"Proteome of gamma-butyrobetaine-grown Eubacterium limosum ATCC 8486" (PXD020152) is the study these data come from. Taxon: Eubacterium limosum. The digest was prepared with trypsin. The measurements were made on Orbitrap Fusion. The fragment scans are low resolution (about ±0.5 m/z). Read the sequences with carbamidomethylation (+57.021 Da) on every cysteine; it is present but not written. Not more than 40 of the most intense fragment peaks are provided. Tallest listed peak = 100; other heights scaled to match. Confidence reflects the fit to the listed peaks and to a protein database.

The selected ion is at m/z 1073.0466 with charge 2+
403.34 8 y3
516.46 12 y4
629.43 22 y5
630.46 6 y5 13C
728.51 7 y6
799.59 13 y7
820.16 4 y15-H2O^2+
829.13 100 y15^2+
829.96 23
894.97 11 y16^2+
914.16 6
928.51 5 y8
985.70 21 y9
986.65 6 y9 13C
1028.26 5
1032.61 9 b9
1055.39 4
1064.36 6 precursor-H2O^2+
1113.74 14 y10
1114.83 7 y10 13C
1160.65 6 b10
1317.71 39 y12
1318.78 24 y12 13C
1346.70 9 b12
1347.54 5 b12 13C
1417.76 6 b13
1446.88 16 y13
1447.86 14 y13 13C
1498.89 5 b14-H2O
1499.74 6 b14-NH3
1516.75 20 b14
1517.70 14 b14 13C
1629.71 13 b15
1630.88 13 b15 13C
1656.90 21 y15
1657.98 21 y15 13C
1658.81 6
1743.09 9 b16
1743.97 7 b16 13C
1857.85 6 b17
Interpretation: IDEMPIEGFQGEAVIIDLR
Chance of being right: 99%
Elemental formula: C95H153N23O31S
Calculated mass: 2144.0824 Da
Precursor error: -1.7 ppm
Share of listed intensity explained: 92%
Bond coverage: 13 of 18
Protein: Cyclase family protein (B2M23_14780, A0AAC9QVV9)
Residues: 69-87
Precursor neutral mass: 2144.079 Da
Stretches of unproven order: I1-E3, P5-I6, G8-F9, L18-R19